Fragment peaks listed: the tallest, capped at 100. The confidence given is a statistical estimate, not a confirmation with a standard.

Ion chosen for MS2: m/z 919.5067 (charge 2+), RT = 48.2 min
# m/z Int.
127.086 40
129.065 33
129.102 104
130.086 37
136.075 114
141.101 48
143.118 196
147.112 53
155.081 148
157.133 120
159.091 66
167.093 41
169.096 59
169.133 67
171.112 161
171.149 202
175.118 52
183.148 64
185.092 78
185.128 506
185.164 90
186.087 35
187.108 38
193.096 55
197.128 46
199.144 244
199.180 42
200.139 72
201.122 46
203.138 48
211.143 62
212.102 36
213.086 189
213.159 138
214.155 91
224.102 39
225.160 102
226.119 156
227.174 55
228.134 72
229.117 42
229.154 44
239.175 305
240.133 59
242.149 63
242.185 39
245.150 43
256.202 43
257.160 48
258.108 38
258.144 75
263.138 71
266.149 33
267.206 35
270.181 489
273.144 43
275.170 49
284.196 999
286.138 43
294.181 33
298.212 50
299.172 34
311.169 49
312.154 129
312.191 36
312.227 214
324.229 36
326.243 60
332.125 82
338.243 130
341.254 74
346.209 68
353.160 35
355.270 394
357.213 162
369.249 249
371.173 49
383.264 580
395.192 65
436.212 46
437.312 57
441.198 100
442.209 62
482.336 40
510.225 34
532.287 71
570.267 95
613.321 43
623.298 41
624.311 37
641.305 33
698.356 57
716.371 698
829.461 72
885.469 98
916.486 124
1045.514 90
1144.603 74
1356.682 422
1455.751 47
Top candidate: IAVVVPDVESLPSWAQK
Posterior probability: 0.99
PTMs: none; Mass error: +0.2 ppm; Explained intensity: 53%; Precursor neutral mass: 1836.999 Da
Ion assignments: b3 = 284.196, y6 = 716.371, b4 = 383.264, b2 = 185.128, int(AVV) = 270.181, y12 = 1356.682, a4 = 355.270, int(AVVV) = 369.249, int(VPD) = 312.154, y8 = 916.486, a2 = 157.133, y1-H2O = 129.102, int(PDVE) = 441.198, int(PSWAQ) = 570.267, y2-NH3 = 258.144, y10 = 1144.603, y7 = 829.461, y4 = 532.287, y3 = 346.209, W immonium = 159.091, int(PSWA) = 442.209, y6-H2O = 698.356, y1 = 147.112, int(VVV) = 298.212, y2 = 275.170, int(PSW) = 371.173, y2-H2O = 257.160, y13 = 1455.751, a3 = 256.202, b5 = 482.336, y1-NH3 = 130.086, int(PSW-H2O) = 353.160

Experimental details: Enzyme: trypsin. The experiment used HCD for fragmentation.